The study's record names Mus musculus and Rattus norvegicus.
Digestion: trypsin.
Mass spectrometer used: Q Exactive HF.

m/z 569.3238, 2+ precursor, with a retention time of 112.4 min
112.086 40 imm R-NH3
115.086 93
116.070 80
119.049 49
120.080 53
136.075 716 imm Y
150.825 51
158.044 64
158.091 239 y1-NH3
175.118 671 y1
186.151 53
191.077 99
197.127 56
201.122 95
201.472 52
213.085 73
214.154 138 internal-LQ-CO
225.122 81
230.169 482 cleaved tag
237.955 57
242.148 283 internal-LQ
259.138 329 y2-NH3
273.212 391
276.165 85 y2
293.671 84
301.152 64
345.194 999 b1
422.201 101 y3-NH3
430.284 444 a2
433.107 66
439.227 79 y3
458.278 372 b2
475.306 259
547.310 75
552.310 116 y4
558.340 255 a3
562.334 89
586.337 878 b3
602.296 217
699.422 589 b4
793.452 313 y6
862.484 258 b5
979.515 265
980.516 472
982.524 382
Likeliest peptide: (+229.16)-DLQIYTR, probability 99%
Theoretical neutral mass: 1136.6393 Da | Error: -5.5 ppm | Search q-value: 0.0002 | Source protein: Unconventional myosin-Ic (Myo1c, Q63355) | Order not shown by the fragments: none